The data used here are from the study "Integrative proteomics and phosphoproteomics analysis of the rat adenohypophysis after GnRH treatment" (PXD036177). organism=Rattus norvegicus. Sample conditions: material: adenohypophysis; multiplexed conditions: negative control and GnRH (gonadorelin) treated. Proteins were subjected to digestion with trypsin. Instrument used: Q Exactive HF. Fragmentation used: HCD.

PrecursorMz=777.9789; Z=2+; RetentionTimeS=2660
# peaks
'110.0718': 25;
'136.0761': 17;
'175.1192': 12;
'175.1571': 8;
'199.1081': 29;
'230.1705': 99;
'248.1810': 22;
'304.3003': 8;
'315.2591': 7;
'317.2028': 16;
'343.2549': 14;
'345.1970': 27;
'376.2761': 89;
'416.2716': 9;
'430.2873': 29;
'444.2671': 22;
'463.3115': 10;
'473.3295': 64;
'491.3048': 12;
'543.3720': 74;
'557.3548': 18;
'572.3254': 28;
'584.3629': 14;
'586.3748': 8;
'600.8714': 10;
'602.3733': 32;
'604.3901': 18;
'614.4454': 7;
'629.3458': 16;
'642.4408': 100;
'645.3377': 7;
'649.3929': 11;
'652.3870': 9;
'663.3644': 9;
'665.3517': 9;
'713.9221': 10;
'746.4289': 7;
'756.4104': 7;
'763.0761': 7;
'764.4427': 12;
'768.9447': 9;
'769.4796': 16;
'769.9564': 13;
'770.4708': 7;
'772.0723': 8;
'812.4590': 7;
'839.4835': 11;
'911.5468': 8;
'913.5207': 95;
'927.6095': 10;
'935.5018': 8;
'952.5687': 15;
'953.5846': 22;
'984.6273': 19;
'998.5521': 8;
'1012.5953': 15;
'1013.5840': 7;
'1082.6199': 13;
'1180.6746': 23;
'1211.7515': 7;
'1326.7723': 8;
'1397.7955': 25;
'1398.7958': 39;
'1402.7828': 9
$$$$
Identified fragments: tag ion 230.17; b1 317.20; y1 376.28; b2 430.29; y2 473.33; b3 543.37; y3-18 584.36; y3 602.37; a4 614.45; b4 642.44; y6 913.52; b7 953.58; y7 1012.60
Likeliest peptide: (tmt)-SLLVPVDEPK(tmt)
Match probability: 99%
Could also be: none found
Mods: a TMT 6/10/11-plex tag on the N-terminus and a TMT 6/10/11-plex tag on K10 | Error: -0.1 ppm | Intensity explained: 49% | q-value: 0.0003 | Precursor neutral mass: 1553.943 Da